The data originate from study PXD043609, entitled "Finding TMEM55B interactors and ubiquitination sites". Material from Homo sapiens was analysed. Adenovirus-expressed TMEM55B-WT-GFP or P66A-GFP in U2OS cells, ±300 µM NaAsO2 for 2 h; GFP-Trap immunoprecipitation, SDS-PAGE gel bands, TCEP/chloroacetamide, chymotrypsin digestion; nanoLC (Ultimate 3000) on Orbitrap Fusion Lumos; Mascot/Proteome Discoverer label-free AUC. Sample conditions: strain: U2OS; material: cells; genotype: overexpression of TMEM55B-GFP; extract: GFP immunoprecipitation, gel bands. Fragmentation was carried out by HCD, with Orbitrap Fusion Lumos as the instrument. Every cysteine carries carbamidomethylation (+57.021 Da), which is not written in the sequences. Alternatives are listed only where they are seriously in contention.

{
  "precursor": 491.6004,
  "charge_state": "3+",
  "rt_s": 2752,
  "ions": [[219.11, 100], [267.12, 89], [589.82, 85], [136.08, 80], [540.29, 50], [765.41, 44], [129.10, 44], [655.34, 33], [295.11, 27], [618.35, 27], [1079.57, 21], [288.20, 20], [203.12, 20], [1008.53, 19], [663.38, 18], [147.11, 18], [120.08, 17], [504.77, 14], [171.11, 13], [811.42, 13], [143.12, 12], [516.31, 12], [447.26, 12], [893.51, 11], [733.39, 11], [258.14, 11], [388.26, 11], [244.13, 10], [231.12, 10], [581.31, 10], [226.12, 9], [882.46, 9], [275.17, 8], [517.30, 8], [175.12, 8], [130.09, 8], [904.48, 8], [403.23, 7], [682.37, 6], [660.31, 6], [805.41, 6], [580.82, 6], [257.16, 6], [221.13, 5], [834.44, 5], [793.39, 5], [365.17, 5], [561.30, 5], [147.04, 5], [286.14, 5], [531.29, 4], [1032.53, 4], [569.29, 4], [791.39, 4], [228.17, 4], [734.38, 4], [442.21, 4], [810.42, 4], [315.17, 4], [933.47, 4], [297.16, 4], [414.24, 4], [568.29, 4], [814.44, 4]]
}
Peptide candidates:
1. KVPDNQQFLDLR - 90%
Molecular formula: C65H105N19O20
Calculated monoisotopic mass: 1471.7783 Da
Cleavages seen: 6 of 11
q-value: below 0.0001
Source protein: GTP-binding protein 2 (GTPBP2, Q9BX10)
Residues: 163-174
Protein's organism: Homo sapiens
Observed mass: 1471.779 Da
Residues whose order the peaks leave open: K1-V2, P3-Q7
Peak labels: 120.08 [F immonium]; 175.12 [y1]; 228.17 [b2]; 288.20 [y2]; 403.23 [y3]; 516.31 [y4]; 663.38 [y5]; 793.39 [b7-NH3]; 810.42 [b7]